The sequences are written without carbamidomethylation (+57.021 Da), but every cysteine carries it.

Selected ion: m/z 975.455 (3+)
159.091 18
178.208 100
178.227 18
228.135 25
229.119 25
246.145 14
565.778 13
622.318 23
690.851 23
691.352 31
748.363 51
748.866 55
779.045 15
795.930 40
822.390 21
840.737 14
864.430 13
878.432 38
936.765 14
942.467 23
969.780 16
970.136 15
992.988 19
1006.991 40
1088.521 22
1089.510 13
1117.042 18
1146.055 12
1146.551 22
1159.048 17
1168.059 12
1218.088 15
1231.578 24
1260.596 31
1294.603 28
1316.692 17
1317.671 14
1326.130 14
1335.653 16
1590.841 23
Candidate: STRQRAACAQLHDFLQEYGTQGCQV
Match probability: 90%
Modified residues: only the fixed ones
Formula: C121H190N40O41S2
Calculated mass: 2923.3454 Da
Intensity explained: 48%
Observed mass: 2923.343 Da
Residues whose order the peaks leave open: S1-Q10, F14-L15, T20-Q21, G22-C23, Q24-V25
Explained peaks: 246.145 = y2; 565.778 = b10^2; 622.318 = b11^2; 690.851 = b12^2; 748.363 = b13^2; 878.432 = b15^2; 942.467 = b16^2; 1006.991 = b17^2; 1088.521 = b18^2; 1117.042 = b19^2; 1231.578 = b21^2; 228.135 = y2-H2O; 229.119 = y2-NH3; 1159.048 = b20-NH3^2; 969.780 = precursor-NH3^3; 691.352 = b12^2 iso1; 748.866 = b13^2 iso1

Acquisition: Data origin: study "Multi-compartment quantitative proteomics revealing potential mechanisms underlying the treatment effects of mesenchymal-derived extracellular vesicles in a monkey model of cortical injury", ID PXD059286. Species of origin: Macaca mulatta. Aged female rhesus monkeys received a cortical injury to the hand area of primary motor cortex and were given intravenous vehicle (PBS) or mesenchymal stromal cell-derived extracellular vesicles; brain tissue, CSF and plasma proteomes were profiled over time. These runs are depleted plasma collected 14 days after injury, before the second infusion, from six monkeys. The sample: material: depleted plasma; health: cortical injury of primary motor cortex; time: 14 days after injury (before second infusion). The peptides come from proteins digested with trypsin. The instrument in this experiment was Orbitrap Fusion Lumos; ions were fragmented by HCD.